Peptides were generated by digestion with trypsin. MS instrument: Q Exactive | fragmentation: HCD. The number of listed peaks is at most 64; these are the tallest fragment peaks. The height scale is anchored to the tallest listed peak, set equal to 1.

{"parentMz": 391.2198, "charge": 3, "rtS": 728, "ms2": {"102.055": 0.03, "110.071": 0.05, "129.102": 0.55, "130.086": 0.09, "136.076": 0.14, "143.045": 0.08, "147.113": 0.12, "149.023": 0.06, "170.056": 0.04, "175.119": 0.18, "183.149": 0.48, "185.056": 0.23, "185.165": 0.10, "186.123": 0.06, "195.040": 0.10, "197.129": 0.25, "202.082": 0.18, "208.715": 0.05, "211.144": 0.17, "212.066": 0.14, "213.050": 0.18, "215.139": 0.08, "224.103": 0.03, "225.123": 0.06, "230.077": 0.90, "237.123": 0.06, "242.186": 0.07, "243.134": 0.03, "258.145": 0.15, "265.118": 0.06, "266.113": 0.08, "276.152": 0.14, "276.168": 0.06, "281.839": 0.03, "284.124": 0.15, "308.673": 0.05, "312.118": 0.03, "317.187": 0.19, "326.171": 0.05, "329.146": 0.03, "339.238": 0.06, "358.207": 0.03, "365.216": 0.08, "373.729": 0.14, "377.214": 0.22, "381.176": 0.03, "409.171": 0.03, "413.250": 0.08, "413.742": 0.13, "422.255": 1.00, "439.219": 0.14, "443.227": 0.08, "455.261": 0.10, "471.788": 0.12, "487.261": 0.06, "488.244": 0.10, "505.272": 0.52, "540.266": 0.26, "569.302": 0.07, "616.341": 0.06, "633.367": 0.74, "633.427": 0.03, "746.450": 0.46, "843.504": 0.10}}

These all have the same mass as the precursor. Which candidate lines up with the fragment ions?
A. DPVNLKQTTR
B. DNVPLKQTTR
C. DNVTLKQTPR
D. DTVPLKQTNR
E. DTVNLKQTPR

Option B, DNVPLKQTTR. Count the b and y ions that match: 8 for A, 13 for B, 6 for C, 1 for D and 1 for E.

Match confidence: 0.99
Interpreted peaks:
175.119  y1
276.168  y2
377.214  y3
505.272  y4
633.367  y5
317.187  y5^2+
746.450  y6
373.729  y6^2+
843.504  y7
422.255  y7^2+
281.839  y7^3+
471.788  y8^2+
230.077  b2
329.146  b3
487.261  y4-18
488.244  y4-17
616.341  y5-17
308.673  y5-17^2+
365.216  y6-17^2+
413.250  y7-18^2+
413.742  y7-17^2+
212.066  b2-18
213.050  b2-17
312.118  b3-17
409.171  b4-17
202.082  a2
183.149  int PL-28
197.129  int VP
211.144  int PL
242.186  int LK
339.238  int PLK
358.207  int KQT